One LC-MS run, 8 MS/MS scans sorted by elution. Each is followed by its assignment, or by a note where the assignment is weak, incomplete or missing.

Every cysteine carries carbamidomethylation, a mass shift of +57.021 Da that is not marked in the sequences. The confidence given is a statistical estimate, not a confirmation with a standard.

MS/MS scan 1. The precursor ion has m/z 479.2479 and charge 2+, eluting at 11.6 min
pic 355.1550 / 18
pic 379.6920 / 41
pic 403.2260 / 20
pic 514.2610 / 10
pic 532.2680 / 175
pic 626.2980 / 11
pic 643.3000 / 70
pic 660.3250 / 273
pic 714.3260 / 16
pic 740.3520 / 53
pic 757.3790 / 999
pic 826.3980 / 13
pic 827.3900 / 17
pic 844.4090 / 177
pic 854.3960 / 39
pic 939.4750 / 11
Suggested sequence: LSPQEVER
Confidence in the match: 99%
Elemental formula: C40H68N12O15; Theoretical neutral mass: 956.4927 Da; Intensity explained: 93%; Backbone bonds with an ion: 5 of 7; Species: Periconia digitata; Residues whose order the peaks leave open: V6-R8
Peak identities: y3 403.2260, y4-H2O 514.2610, y4 532.2680, y5-NH3 643.3000, y5 660.3250, y6-NH3 740.3520, y6 757.3790, y7-H2O 826.3980, y7-NH3 827.3900, y7 844.4090

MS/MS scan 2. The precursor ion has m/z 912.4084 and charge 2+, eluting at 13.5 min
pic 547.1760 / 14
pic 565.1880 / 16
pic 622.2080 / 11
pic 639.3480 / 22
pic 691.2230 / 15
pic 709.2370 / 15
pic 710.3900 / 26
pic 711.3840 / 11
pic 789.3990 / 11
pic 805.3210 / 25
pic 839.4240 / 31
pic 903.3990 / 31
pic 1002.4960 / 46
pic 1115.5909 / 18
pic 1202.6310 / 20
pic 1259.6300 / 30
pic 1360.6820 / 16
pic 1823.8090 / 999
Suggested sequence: SCSETGSIYEAGGGHIAK
Confidence in the match: 90%
Elemental formula: C75H118N22O29S; Theoretical neutral mass: 1822.8156 Da; Intensity explained: 97%; Backbone bonds with an ion: 8 of 17; Species: Periconia digitata; Residues whose order the peaks leave open: S1-E4, G12-K18
Peak identities: b5-H2O 547.1760, b5 565.1880, b6 622.2080, y7 639.3480, b7-H2O 691.2230, b7 709.2370, y8 710.3900, y9 839.4240, p-H2O^2 903.3990, y10 1002.4960, y11 1115.5909, y12 1202.6310, y13 1259.6300, y14 1360.6820, p 1823.8090

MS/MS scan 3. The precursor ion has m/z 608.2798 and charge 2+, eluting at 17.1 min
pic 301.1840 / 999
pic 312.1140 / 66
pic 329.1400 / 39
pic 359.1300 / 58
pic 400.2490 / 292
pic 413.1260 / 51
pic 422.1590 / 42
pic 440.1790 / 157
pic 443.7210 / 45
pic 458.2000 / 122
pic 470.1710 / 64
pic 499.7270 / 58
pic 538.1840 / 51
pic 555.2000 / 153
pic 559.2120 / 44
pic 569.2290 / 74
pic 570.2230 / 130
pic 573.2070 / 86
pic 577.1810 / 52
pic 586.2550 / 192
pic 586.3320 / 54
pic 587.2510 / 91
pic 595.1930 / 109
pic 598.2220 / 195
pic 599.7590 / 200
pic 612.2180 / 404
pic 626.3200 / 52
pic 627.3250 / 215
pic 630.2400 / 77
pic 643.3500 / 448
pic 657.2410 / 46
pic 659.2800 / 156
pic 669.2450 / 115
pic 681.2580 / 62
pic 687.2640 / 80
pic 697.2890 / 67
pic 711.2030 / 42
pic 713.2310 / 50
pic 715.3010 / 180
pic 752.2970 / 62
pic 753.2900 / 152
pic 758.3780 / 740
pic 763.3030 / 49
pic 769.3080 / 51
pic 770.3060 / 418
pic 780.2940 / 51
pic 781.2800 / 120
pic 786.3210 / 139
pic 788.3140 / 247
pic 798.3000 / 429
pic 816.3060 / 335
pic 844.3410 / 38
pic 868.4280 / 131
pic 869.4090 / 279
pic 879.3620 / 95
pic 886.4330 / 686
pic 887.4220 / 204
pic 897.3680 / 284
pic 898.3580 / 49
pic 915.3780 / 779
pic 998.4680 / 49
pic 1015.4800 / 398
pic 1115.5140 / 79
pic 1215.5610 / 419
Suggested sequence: EAEQDGWVPGK
Confidence in the match: 99%
Elemental formula: C53H78N14O19; Theoretical neutral mass: 1214.5568 Da; Intensity explained: 69%; Backbone bonds with an ion: 7 of 10; Species: Periconia digitata; Residues whose order the peaks leave open: E1-A2, P9-K11
Peak identities: y3 301.1840, b3-H2O 312.1140, internal AEQ 329.1400, internal DGW 359.1300, y4 400.2490, b4-H2O 440.1790, y8^2 443.7210, internal DGWV 458.2000, y9-NH3^2 499.7270, b5-H2O 555.2000, b5 573.2070, y5 586.3320, p-NH3^2 599.7590, b6-H2O 612.2180, y6-NH3 626.3200, b6 630.2400, y6 643.3500, y7 758.3780, a7 788.3140, b7-H2O 798.3000, b7 816.3060, y8-H2O 868.4280, y8-NH3 869.4090, y8 886.4330, b8-H2O 897.3680, b8-NH3 898.3580, b8 915.3780, y9 1015.4800, p 1215.5610

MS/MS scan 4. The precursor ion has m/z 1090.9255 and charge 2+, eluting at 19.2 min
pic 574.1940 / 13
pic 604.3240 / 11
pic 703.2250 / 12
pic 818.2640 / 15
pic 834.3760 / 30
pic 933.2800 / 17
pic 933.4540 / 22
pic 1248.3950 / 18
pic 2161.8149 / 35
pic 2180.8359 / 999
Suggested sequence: ADEEEEDDGEEVDDSGLEAK
Confidence in the match: 90%
Elemental formula: C85H129N21O46; Theoretical neutral mass: 2179.8401 Da; Intensity explained: 97%; Backbone bonds with an ion: 7 of 19; Species: Periconia digitata; Residues whose order the peaks leave open: A1-E5, G9-E11, S15-K20
Peak identities: b5 574.1940, y6 604.3240, b6 703.2250, b7 818.2640, y8 834.3760, b8 933.2800, y9 933.4540, b11 1248.3950, p 2180.8359

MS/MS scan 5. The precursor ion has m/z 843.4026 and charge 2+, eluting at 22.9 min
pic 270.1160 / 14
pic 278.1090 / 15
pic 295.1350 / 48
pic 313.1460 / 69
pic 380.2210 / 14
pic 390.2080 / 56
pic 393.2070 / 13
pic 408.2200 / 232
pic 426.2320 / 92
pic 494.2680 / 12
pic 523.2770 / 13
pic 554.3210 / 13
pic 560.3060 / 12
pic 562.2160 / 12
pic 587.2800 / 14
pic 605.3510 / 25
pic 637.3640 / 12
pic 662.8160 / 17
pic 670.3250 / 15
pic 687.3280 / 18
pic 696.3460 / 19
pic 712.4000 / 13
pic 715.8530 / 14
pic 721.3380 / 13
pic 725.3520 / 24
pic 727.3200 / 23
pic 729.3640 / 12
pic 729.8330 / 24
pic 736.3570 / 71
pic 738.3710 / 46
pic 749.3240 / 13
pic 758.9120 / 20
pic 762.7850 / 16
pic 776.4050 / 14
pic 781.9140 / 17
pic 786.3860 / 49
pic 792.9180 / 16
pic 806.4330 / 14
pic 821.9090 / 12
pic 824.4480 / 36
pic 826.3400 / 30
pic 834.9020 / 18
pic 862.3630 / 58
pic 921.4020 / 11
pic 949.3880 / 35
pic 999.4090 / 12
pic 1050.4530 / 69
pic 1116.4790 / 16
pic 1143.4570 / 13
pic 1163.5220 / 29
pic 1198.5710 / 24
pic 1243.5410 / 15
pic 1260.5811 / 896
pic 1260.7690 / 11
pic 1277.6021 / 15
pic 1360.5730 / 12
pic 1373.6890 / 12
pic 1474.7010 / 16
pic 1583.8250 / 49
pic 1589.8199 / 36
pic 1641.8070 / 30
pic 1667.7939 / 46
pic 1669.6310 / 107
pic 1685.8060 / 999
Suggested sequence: NPTIPLTSPDCGASGAK
Confidence in the match: 99%
Elemental formula: C70H116N20O26S; Theoretical neutral mass: 1684.8090 Da; Intensity explained: 73%; Backbone bonds with an ion: 8 of 16; Species: Periconia digitata; Residues whose order the peaks leave open: P9-K17
Peak identities: b3-H2O 295.1350, b3 313.1460, b4-H2O 408.2200, b4 426.2320, b5 523.2770, y14^2 687.3280, y15-NH3^2 729.3640, y16^2 786.3860, b8-H2O 806.4330, b8 824.4480, p-NH3^2 834.9020, y9 862.3630, y10 949.3880, y11 1050.4530, y12 1163.5220, y13-NH3 1243.5410, y13 1260.5811, y14 1373.6890, y15 1474.7010, p 1685.8060

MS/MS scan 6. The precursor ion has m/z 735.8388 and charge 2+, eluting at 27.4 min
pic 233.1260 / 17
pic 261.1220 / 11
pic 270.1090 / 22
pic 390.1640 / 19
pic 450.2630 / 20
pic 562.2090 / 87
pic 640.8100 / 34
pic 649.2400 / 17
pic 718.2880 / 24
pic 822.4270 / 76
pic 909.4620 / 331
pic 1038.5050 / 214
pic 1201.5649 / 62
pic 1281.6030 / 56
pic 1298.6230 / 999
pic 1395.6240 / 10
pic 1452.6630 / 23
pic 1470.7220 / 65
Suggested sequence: GDPYESSDAVFGVK
Confidence in the match: 90%
Elemental formula: C65H95N15O24; Theoretical neutral mass: 1469.6674 Da; Intensity explained: 95%; Backbone bonds with an ion: 6 of 13; Species: Periconia digitata; Residues whose order the peaks leave open: G1-D2, S7-V10, F11-K14
Peak identities: internal PY-CO 233.1260, internal PY 261.1220, b3 270.1090, internal PYE 390.1640, y4 450.2630, b5 562.2090, y12-H2O^2 640.8100, b6 649.2400, y8 822.4270, y9 909.4620, y10 1038.5050, y11 1201.5649, y12-NH3 1281.6030, y12 1298.6230, y13-H2O 1395.6240

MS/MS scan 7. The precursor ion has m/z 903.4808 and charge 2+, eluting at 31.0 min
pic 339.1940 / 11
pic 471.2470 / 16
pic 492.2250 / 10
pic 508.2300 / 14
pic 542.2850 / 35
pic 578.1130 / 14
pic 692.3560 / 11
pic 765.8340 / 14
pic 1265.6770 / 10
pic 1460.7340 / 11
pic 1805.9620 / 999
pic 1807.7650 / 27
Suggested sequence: DKLNAPVYTLLSSQEK
Confidence in the match: 60%
Peak identities: b4 471.2470, b5 542.2850, p 1805.9620

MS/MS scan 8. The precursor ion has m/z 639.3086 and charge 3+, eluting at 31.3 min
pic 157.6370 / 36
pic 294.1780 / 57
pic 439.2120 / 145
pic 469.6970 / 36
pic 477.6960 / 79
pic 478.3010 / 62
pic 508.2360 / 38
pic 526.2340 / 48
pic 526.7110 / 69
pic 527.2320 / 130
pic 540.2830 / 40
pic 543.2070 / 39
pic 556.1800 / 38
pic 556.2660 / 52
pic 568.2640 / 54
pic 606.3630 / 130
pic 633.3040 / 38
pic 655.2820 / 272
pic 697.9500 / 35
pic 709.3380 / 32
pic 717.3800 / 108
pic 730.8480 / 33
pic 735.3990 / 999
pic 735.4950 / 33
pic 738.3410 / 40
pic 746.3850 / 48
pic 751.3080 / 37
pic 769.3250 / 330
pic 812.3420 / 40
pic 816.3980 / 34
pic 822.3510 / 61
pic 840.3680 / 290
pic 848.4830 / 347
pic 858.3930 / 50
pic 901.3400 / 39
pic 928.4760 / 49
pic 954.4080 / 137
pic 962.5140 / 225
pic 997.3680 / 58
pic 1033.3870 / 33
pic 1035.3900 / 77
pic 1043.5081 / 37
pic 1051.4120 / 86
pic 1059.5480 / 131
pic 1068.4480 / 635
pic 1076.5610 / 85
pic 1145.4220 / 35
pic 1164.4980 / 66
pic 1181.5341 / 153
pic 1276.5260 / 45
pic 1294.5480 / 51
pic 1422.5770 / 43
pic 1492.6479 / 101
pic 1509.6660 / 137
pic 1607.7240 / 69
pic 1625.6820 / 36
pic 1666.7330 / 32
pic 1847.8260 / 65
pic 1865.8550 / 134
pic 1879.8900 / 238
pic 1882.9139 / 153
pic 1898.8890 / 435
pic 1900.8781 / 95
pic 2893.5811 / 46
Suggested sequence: HMGLSENANNIEQAIFK
Confidence in the match: 99%
Elemental formula: C82H130N24O27S; Theoretical neutral mass: 1914.9258 Da; Intensity explained: 64%; Backbone bonds with an ion: 12 of 16; Species: Periconia digitata; Residues whose order the peaks leave open: H1-L4, F16-K17
Peak identities: y2 294.1780, b4 439.2120, y4 478.3010, b5-H2O 508.2360, b5 526.2340, y5 606.3630, p-H2O^3 633.3040, b6 655.2820, y6-H2O 717.3800, y13-NH3^2 730.8480, y6 735.3990, b7-H2O 751.3080, b7 769.3250, b8-H2O 822.3510, b8 840.3680, y7 848.4830, b9 954.4080, y8 962.5140, b10-NH3 1051.4120, y9-NH3 1059.5480, b10 1068.4480, y9 1076.5610, b11-NH3 1164.4980, b11 1181.5341, b14-NH3 1492.6479, b14 1509.6660

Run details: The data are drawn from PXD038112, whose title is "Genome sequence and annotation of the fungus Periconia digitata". The material is from Periconia digitata. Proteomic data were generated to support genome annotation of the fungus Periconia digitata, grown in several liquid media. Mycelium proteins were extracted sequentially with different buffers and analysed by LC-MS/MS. Experimental condition: strain: Y3 (CNCM I-4278); material: mycelium. Peptides were produced with trypsin as the protease. Instrument of acquisition: timsTOF Pro.